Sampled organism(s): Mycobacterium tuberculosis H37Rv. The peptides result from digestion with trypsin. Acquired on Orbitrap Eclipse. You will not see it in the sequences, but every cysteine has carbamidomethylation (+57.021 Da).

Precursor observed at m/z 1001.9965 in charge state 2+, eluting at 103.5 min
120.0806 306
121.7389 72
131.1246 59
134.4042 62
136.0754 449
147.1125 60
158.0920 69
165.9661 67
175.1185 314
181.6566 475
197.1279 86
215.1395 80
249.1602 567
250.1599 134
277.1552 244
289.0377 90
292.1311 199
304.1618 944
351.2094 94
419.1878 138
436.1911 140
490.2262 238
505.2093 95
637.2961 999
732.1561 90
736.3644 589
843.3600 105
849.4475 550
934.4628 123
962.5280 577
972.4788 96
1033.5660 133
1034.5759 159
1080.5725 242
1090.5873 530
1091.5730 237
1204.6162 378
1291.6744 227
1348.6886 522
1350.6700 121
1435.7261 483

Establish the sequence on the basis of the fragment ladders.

The neutral mass calculated from the precursor m/z 1001.9965 and charge 2+ is 2001.978 Da.

Here is the y series, read from the C-terminus and starting from water plus a proton (19.018):
y1 175.1185: +156.1007 = R
y2 304.1618: +129.0433 = E
y3 419.1878: +115.0260 = D
y4 490.2262: +71.0384 = A
y5 637.2961: +147.0699 = F
y6 736.3644: +99.0683 = V
y7 849.4475: +113.0831 = L/I
y8 962.5280: +113.0805 = L/I
y9 1033.5660: +71.0380 = A
y10 1090.5873: +57.0213 = G
y11 1204.6162: +114.0289 = N
y13 1348.6886: +144.0724 = tentatively G + S, order unknown
y14 1435.7261: +87.0375 = S
Whole peptide (MH+) minus the last y ion: 567.26 = residues left unassigned

Together the steps give [gap 567.26]S[gap 144.0724]NGALLVFADER, with each open stretch written as its mass. Mass does not tell L from I, so L stands for either.

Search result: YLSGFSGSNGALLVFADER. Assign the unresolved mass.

567.26 Da is YLSGF, whose residues add up to 567.269.
144.0724 Da is GS, whose residues add up to 144.053.
The peptide's calculated mass is 2001.980 Da.

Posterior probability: 0.99
Labelled peaks:
immonium F	120.0806
immonium Y	136.0754
y(1)-NH3+	158.0920
y(1)+	175.1185
a(2)+	249.1602
b(2)+	277.1552
int. SGF	292.1311
y(2)+	304.1618
y(3)+	419.1878
y(4)+	490.2262
y(5)+	637.2961
y(6)+	736.3644
y(7)+	849.4475
y(8)+	962.5280
y(9)+	1033.5660
y(9)+ M+1	1034.5759
y(10)+	1090.5873
y(11)+	1204.6162
y(12)+	1291.6744
y(13)+	1348.6886
y(14)+	1435.7261